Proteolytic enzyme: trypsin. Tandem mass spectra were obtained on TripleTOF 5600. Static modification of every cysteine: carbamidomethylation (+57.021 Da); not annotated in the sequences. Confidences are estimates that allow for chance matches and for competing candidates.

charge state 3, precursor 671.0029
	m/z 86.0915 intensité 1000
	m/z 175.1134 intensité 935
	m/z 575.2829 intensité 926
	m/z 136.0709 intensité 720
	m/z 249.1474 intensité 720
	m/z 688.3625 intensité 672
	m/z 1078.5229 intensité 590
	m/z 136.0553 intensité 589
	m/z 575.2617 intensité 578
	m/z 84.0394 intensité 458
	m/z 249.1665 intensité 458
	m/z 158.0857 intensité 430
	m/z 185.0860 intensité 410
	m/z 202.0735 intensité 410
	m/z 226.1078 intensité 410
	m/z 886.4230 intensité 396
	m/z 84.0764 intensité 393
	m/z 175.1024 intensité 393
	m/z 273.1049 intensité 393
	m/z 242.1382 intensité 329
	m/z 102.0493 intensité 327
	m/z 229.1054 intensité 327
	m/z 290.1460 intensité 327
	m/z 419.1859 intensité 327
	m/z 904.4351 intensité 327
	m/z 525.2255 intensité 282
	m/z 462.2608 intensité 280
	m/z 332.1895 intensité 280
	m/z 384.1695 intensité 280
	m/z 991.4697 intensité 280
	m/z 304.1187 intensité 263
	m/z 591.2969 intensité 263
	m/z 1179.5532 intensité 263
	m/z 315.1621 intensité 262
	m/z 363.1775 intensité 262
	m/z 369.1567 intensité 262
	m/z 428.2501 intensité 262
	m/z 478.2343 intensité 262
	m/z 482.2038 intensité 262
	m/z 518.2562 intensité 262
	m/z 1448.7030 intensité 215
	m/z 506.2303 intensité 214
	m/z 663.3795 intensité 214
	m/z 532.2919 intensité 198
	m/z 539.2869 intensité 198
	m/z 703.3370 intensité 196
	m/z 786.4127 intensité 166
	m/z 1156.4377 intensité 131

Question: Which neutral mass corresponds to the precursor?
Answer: Computed: 2009.987 Da. Method: (m/z − 1.00728) × 3.

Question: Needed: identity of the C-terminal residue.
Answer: Arginine, R.

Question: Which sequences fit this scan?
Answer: YISNIQITSSESLGVEDR
Estimated confidence: high, 99%

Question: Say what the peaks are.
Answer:
  290.1460 y2
  419.1859 y3
  428.2501 ISNI internal
  478.2343 b4
  518.2562 y4
  575.2829 y5
  688.3625 y6
  886.4230 y8-H2O
  904.4351 y8
  991.4697 y9
  1179.5532 y11

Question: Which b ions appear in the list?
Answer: b4.